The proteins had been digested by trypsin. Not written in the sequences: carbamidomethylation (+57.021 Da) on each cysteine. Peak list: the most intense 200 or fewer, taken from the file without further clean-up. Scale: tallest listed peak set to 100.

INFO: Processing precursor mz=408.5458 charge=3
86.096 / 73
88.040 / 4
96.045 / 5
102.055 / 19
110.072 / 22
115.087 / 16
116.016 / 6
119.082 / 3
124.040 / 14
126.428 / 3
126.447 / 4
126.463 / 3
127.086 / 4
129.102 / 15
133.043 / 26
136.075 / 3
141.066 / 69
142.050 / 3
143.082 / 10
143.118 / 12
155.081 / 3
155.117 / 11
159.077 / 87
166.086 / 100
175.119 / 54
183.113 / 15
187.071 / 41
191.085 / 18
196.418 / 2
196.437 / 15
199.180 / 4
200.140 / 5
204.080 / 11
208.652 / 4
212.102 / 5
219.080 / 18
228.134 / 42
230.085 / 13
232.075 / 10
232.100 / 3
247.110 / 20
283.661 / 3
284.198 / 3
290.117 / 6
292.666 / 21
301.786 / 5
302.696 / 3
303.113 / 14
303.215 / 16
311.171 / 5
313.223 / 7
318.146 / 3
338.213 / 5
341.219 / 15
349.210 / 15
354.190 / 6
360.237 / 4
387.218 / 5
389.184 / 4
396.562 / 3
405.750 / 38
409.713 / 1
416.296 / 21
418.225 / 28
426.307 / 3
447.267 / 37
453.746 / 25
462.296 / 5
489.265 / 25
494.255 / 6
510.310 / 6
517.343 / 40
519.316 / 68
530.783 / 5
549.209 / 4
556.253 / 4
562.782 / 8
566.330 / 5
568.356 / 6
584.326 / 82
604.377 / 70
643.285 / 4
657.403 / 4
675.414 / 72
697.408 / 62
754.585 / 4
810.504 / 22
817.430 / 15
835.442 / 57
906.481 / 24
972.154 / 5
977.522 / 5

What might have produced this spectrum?
#1 VM[+15.9949]AACASTLKR [very high, 99%]

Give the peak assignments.
86.096  imm(L/I)
675.414  y6
604.377  y5
835.442  y7
175.119  y1
517.343  y4
418.225  y7^2+
133.043  imm(C(cam))
489.265  y9^2+
453.746  y8^2+
906.481  y8
416.296  y3
247.110  b2
303.215  y2
817.430  y7-H2O
183.113  b2-CH4SO
303.113  AAC internal
562.782  y10^2+
290.117  M[+15.9949]AA internal
200.140  y3-NH3^2+
338.213  y6^2+
530.783  y10-CH4SO^2+
977.522  y9
556.253  b6-CH4SO
657.403  y6-H2O
643.285  b7-CH4SO
208.652  y3^2+
389.184  b4
549.209  b5
318.146  b3
302.696  y5^2+
Likely interfering peptide: GEGGILLHSGKR (3+, m/z 408.57): b2 187.071, y3 360.237, y4 447.267, y5 584.326, y6 697.408